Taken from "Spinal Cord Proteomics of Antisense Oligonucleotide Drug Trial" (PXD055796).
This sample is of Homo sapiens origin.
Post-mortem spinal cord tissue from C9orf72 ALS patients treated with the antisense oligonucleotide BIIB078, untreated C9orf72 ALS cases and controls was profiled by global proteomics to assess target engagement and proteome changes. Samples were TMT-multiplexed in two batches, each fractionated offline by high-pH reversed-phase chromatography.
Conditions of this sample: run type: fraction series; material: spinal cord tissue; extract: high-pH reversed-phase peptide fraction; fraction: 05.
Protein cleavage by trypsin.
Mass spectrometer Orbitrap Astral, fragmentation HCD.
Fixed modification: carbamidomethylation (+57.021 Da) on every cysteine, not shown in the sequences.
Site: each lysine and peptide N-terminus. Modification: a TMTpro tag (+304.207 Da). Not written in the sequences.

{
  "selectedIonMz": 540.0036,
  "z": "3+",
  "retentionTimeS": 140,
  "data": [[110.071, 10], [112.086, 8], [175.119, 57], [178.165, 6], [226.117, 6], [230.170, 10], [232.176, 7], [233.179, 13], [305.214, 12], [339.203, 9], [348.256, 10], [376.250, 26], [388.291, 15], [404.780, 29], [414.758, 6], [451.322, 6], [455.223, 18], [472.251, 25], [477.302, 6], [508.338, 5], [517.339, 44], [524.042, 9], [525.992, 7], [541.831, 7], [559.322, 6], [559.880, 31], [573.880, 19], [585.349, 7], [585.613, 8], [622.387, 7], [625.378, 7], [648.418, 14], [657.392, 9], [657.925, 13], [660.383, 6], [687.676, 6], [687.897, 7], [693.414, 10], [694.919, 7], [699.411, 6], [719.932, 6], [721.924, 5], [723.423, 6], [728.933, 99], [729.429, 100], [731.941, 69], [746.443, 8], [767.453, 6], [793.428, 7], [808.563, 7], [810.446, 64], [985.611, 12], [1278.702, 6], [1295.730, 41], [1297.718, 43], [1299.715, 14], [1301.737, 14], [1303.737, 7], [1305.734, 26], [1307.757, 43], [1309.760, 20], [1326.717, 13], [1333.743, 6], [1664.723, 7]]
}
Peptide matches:
#1 AKPQIPAER, almost certain, 98%
Mass error: +1.9 ppm; Share of listed intensity explained: 31%; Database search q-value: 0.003; Neutral mass: 1616.989 Da
Matched peaks: 112.086: Imm-R-NH3, 175.119: y1, 305.214: tag ion, 339.203: int PQI, 348.256: a1, 376.250: b1, 404.780: b2^2, 455.223: y4-NH3, 472.251: y4, 508.338: b4-H2O^2, 517.339: b4^2, 573.880: b5^2, 657.925: b7^2, 793.428: y7-NH3, 808.563: b2, 810.446: y7